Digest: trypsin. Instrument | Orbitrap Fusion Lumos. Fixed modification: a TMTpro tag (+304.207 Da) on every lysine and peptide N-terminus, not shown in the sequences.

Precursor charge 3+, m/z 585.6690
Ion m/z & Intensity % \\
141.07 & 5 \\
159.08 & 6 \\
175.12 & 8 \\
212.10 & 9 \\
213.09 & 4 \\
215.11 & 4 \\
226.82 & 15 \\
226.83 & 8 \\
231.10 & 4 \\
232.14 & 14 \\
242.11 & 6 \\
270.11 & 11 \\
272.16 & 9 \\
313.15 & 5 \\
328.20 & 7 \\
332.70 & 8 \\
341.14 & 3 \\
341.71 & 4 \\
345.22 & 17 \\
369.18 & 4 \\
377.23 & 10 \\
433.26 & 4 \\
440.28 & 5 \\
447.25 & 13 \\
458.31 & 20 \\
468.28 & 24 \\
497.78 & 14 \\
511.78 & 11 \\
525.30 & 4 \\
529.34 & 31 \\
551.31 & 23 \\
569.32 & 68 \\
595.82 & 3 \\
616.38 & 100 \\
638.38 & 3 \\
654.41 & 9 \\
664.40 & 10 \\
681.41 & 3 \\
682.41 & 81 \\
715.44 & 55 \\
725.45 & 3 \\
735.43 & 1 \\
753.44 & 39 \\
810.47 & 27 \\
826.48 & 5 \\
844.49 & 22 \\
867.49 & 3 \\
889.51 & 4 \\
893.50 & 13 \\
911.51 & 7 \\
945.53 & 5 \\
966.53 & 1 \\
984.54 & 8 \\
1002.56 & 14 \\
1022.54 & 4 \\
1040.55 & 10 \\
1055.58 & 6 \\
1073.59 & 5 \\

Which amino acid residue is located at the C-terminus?
Arginine (R)

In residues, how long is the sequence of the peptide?
A total of 14 residues.

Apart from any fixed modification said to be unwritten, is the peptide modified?
None.

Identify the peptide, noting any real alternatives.
YTLAGTEVSALLGR
Probability correct: 0.99

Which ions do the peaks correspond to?
616.38 [y6]; 682.41 [b3]; 569.32 [b2]; 715.44 [y7]; 753.44 [b4]; 529.34 [y5]; 810.47 [b5]; 468.28 [b1]; 551.31 [b2-H2O]; 844.49 [y8]; 458.31 [y4]; 345.22 [y3]; 232.14 [y2]; 1002.56 [y10]; 893.50 [b6-H2O]; 664.40 [b3-H2O]; 1040.55 [b7]; 272.16 [SAL internal]; 654.41 [a3]; 175.12 [y1]; 984.54 [y10-H2O]; 911.51 [b6]; 328.20 [y3-NH3]; 1055.58 [y11-H2O]; 159.08 [GT internal]; 440.28 [a1]; 945.53 [y9]; 826.48 [y8-H2O]; 1073.59 [y11]; 141.07 [GT-H2O internal]; 231.10 [TE internal]; 213.09 [TE-H2O internal]; 1022.54 [b7-H2O]; 215.11 [y2-NH3]; 725.45 [a4]; 735.43 [b4-H2O]